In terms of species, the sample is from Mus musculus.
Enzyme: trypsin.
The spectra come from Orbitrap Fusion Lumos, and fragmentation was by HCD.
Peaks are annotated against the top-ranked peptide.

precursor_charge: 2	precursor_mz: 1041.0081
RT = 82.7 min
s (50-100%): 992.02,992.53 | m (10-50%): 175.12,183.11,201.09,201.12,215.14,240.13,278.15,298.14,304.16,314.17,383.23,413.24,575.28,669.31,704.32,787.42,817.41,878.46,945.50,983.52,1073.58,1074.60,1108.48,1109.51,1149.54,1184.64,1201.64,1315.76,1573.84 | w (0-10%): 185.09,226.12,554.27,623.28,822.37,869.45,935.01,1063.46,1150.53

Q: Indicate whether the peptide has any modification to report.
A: Modified: yes (phosphorylation on S3).

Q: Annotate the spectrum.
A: 175.12 (y1) | 201.12 (a2) | 298.14 (b3-H3PO4) | 304.16 (y2) | 314.17 (LEA internal) | 575.28 (y5) | 669.31 (b6-H3PO4) | 704.32 (y6) | 817.41 (y7) | 945.50 (y8) | 992.02 (precursor-H3PO4^2) | 992.53 (precursor-H3PO4^2 13C) | 1184.64 (y10-NH3) | 1201.64 (y10)

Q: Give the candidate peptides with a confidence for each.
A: {"DLS[Phospho]LEEIQKKLEAAEER": 0.90}

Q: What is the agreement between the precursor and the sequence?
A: The theoretical m/z is 1041.0117, which gives an error of -3.5 ppm.

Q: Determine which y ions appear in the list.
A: y1, y2, y5, y6, y7, y8 and y10.

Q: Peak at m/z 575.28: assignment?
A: That peak, m/z 575.28, is y5: the last 5 residues (AAEER), charge 1+.

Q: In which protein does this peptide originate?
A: Stathmin (Stmn1, P54227), residues 44 to 60; it is shared, with other genes numbering 1.